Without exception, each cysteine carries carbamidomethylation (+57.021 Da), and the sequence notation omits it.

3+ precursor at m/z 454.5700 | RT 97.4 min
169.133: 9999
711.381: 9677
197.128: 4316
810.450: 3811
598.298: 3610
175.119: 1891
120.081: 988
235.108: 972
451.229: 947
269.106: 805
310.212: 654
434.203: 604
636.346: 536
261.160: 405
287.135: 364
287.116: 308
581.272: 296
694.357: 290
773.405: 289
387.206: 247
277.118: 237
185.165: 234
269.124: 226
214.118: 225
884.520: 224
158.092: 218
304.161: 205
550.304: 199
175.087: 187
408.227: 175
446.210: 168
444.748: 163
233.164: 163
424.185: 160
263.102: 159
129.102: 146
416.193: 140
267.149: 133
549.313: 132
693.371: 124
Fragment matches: y1 = 175.119 | y4 = 549.313 | y5 = 636.346 | y6 = 773.405 | y6^2 = 387.206 | y9^2 = 550.304 | b2 = 263.102 | y1-17 = 158.092 | a2 = 235.108 | imm F = 120.081
ID: DFVNLHSFQVR (confidence 90%)
PTMs: none
Calculated monoisotopic mass: 1360.6888 Da
Bonds covered: 5 of 10
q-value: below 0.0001
From protein: Proto-oncogene vav (VAV1, P15498)
Location: 445-455
Neutral mass: 1360.688 Da
Residues the ladder does not order: D1-F2, V3-L5, F8-V10

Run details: Sample species: Homo sapiens. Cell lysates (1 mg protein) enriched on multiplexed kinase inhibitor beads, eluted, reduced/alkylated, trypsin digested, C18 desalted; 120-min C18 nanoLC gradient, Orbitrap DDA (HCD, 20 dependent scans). Recorded for this sample: strain: MOLM-14; material: cells; genotype: NRAS G12C; extract: multiplexed kinase inhibitor bead enrichment. The sample was digested using trypsin. Fragmentation: HCD; instrument: Q Exactive HF.